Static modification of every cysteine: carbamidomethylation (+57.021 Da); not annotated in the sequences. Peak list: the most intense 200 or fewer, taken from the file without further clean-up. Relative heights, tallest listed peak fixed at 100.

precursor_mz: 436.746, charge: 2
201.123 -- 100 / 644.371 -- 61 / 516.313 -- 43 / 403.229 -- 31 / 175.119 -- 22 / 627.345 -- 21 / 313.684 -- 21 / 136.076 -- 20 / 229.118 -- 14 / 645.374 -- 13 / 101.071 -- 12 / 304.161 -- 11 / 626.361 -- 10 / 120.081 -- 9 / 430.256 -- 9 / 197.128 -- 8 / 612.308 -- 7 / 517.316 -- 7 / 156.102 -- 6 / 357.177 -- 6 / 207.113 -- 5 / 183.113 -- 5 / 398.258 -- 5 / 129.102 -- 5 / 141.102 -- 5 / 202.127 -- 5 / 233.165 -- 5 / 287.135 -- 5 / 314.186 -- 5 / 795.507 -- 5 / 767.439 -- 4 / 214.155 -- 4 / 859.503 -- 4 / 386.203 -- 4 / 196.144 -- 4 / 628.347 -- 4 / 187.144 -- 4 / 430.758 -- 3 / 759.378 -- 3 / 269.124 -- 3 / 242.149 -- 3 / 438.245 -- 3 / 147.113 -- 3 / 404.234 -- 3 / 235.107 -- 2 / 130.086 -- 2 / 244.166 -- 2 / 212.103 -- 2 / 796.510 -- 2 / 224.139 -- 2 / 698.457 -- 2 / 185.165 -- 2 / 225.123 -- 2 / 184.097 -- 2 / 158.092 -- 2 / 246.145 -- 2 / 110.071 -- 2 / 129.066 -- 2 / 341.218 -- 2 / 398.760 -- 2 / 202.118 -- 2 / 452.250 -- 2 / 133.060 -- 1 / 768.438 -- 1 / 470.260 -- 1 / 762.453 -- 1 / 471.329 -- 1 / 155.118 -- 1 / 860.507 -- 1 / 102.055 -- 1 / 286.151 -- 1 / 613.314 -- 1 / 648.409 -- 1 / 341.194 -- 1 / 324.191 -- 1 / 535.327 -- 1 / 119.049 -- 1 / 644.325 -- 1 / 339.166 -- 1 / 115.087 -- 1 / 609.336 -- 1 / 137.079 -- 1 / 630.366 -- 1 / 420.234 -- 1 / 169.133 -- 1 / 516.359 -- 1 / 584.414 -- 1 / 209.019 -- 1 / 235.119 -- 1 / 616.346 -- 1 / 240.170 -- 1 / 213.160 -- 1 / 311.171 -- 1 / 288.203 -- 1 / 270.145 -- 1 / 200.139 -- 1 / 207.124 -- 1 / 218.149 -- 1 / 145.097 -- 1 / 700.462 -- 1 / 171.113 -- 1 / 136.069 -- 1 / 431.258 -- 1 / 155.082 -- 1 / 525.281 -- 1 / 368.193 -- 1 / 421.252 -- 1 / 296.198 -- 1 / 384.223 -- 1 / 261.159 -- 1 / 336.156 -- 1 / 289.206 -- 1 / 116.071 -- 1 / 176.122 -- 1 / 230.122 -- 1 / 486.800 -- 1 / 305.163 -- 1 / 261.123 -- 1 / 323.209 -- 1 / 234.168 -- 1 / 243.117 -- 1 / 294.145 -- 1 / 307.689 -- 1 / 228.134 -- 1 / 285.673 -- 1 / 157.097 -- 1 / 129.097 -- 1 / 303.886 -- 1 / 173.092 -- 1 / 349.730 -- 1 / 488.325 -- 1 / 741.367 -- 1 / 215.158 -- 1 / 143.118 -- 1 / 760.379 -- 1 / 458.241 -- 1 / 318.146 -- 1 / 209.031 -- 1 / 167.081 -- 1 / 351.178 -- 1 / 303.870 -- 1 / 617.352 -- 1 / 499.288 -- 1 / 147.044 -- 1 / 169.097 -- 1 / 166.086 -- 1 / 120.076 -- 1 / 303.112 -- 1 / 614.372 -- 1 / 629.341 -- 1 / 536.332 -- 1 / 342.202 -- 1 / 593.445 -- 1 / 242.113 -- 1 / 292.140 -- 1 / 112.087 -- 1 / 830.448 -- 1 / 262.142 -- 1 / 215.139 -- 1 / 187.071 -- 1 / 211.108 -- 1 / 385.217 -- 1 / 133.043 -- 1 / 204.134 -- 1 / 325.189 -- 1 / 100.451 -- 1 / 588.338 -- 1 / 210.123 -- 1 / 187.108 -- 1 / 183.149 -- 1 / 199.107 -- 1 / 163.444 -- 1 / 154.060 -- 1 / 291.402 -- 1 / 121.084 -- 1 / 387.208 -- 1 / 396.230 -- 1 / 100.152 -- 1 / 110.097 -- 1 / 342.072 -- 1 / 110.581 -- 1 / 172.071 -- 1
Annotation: [(175.119, "y(1)"), (304.161, "y(2)"), (403.229, "y(3)"), (516.313, "y(4)"), (644.371, "y(5)"), (229.118, "b(2)"), (357.177, "b(3)"), (470.260, "b(4)"), (158.092, "y(1)-NH3"), (286.151, "y(2)-H2O"), (287.135, "y(2)-NH3"), (385.217, "y(3)-H2O"), (386.203, "y(3)-NH3"), (499.288, "y(4)-NH3"), (626.361, "y(5)-H2O"), (627.345, "y(5)-NH3"), (313.684, "y(5)-H2O²⁺"), (211.108, "b(2)-H2O"), (339.166, "b(3)-H2O"), (452.250, "b(4)-H2O"), (201.123, "a(2)"), (185.165, "int. IV-CO"), (213.160, "int. IV"), (214.155, "int. IQ-CO"), (242.149, "int. IQ"), (324.191, "int. IVE-H2O"), (341.218, "int. QIV"), (342.202, "int. IVE"), (101.071, "Q immonium"), (102.055, "E immonium"), (112.087, "R-NH3 immonium"), (176.122, "y(1) isotope"), (202.127, "a(2) isotope"), (215.158, "int. IQ-CO isotope"), (230.122, "b(2) isotope"), (305.163, "y(2) isotope"), (314.186, "y(5)-H2O²⁺ isotope"), (387.208, "y(3)-NH3 isotope"), (404.234, "y(3) isotope"), (517.316, "y(4) isotope"), (628.347, "y(5)-NH3 isotope"), (645.374, "y(5) isotope")]
First choice: DIQIVER
Confidence: confident
Formula: C37H65N11O13
Calculated monoisotopic mass: 871.4763 Da
Share of listed intensity explained: 67%
Bonds covered: 5 of 6
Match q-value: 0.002
Protein: ADAMTS-like protein 2 (ADAMTSL2, Q86TH1)
Position in protein: 241-247
Organism: Homo sapiens
Observed mass: 871.477 Da
Order not fixed by the main ion series: D1-I2

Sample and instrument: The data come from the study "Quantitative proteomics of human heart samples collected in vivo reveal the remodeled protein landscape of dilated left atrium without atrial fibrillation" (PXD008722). Sample species: Homo sapiens. The sample: material: right atrium biopsy; clinical group: mitral valve regurgitation; fraction: 1. Enzymatic digestion was performed using trypsin. The peptide ions were fragmented by HCD; the mass spectrometer was Q Exactive.